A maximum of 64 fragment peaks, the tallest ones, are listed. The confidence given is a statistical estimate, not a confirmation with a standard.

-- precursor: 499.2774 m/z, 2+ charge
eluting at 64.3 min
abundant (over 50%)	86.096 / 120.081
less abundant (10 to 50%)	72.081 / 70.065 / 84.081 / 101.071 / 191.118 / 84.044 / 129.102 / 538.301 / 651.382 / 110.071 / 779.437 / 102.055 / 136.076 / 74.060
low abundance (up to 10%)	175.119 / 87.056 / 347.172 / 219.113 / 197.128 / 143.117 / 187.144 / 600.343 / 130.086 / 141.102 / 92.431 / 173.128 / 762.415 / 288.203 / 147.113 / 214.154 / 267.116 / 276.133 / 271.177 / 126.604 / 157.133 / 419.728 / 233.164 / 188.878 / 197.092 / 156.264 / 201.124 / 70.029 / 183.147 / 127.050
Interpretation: AFQISYLR (confidence 98%)
Modified residues: none; Molecular formula: C47H72N12O12; Monoisotopic mass: 996.5393 Da; Error: +1.0 ppm; Explained intensity: 58%; Cleavage: one end was not made by the enzyme
Fragment matches: 175.119 y1 | 288.203 y2 | 538.301 y4 | 651.382 y5 | 779.437 y6 | 219.113 b2 | 347.172 b3 | 271.177 y2-17 | 762.415 y6-17 | 191.118 a2 | 173.128 internal IS-28 | 201.124 internal IS | 276.133 internal FQ | 84.044 immonium Q-17 | 86.096 immonium L/I | 101.071 immonium Q | 120.081 immonium F | 136.076 immonium Y

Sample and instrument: Digestion of the proteins employed trypsin.